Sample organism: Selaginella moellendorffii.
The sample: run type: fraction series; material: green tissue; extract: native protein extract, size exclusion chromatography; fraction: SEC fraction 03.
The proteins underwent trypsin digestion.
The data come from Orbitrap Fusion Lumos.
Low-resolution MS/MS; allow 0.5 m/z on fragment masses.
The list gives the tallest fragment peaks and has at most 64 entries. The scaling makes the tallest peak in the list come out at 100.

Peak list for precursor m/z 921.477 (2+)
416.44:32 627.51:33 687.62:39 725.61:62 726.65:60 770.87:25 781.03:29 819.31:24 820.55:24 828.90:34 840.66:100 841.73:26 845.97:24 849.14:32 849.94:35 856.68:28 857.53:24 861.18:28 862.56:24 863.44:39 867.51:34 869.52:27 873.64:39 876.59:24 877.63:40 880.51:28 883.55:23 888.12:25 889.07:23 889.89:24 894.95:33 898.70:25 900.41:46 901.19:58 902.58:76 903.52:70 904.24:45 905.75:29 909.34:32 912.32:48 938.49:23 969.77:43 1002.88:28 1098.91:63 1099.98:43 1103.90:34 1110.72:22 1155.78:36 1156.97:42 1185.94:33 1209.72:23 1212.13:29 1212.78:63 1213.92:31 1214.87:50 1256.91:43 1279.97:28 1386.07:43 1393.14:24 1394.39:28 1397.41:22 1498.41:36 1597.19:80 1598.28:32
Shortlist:
1. (+42.01)-TTLVETGEEDPVLAVAR (0.99)
Formula: C79H132N20O30; Share of listed intensity explained: 32%; Backbone bonds with an ion: 10 of 16; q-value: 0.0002; Neutral mass: 1840.939 Da
Ion assignments:
416.44 32 y(4)
627.51 33 none
687.62 39 b(6)
725.61 62 y(7)
726.65 60 none
770.87 25 none
781.03 29 none
819.31 24 none
820.55 24 none
828.90 34 none
840.66 100 y(8)
841.73 26 y(8) iso1
845.97 24 none
849.14 32 none
849.94 35 none
856.68 28 none
857.53 24 none
861.18 28 none
862.56 24 none
863.44 39 none
867.51 34 none
869.52 27 none
873.64 39 b(8)
876.59 24 none
877.63 40 none
880.51 28 none
883.55 23 none
888.12 25 none
889.07 23 none
889.89 24 none
894.95 33 none
898.70 25 none
900.41 46 none
901.19 58 none
902.58 76 none
903.52 70 none
904.24 45 none
905.75 29 none
909.34 32 none
912.32 48 none
938.49 23 none
969.77 43 y(9)
1002.88 28 b(9)
1098.91 63 y(10)
1099.98 43 y(10) iso1
1103.90 34 none
1110.72 22 none
1155.78 36 y(11)
1156.97 42 none
1185.94 33 none
1209.72 23 none
1212.13 29 none
1212.78 63 none
1213.92 31 none
1214.87 50 b(11)
1256.91 43 y(12)
1279.97 28 none
1386.07 43 y(13)
1393.14 24 none
1394.39 28 none
1397.41 22 none
1498.41 36 none
1597.19 80 b(15)
1598.28 32 b(15) iso1